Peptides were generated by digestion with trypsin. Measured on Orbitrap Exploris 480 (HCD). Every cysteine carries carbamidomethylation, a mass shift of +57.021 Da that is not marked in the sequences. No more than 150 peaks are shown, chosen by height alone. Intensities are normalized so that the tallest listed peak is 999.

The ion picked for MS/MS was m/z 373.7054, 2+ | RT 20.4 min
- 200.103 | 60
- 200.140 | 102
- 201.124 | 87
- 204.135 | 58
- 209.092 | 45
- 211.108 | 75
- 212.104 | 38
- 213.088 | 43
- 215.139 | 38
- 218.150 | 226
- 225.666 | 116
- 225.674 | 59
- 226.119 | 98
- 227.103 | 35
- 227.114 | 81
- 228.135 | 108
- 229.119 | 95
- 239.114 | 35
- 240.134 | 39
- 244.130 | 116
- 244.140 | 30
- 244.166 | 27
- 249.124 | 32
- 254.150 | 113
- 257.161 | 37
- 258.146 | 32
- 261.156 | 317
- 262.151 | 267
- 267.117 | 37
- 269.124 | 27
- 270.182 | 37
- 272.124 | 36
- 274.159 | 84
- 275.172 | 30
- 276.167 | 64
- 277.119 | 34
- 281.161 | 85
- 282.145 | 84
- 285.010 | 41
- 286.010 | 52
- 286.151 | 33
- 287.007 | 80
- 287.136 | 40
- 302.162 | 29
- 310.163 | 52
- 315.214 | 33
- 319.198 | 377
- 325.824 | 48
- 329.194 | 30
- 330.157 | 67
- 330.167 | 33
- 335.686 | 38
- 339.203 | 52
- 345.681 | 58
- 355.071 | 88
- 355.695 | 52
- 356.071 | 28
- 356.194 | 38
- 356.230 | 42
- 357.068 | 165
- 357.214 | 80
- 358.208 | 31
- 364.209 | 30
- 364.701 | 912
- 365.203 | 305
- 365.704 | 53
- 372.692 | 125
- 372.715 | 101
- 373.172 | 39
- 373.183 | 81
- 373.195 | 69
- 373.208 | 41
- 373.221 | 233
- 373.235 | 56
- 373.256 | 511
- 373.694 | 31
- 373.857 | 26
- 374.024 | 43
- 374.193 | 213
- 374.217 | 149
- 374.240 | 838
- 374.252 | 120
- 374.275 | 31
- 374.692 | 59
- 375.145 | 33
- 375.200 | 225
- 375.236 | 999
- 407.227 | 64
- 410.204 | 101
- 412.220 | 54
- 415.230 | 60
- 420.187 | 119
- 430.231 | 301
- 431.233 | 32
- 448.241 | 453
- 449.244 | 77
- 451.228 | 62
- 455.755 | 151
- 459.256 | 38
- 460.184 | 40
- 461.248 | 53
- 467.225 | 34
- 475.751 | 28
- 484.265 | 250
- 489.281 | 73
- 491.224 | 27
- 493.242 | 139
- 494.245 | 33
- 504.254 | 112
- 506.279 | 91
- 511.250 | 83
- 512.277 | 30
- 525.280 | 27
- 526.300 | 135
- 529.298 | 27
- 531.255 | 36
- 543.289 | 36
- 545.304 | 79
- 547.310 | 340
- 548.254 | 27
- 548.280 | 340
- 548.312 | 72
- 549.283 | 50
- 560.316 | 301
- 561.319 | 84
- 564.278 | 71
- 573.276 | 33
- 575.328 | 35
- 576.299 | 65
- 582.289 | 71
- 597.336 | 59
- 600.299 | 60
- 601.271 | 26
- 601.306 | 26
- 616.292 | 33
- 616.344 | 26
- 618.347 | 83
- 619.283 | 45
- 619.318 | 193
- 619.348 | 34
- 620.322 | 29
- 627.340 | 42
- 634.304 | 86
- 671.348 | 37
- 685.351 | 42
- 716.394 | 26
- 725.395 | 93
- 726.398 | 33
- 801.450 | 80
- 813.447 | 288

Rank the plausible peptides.
#1 QAVETAK (confidence 99%)

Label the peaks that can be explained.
{"218.150": "y2", "319.198": "y3", "448.241": "y4", "547.310": "y5", "274.159": "y5(2+)", "618.347": "y6", "200.103": "b2", "600.299": "b6", "200.140": "y2-H2O", "201.124": "y2-NH3", "430.231": "y4-H2O", "529.298": "y5-H2O", "281.161": "b3-H2O", "282.145": "b3-NH3", "410.204": "b4-H2O", "511.250": "b5-H2O", "582.289": "b6-H2O", "364.701": "parent-H2O(2+)", "330.167": "int. VET", "365.203": "parent-H2O(2+)+i", "365.704": "parent-H2O(2+)+2i", "431.233": "y4-H2O+i", "449.244": "y4+i", "548.312": "y5+i", "601.306": "b6+i", "619.348": "y6+i"}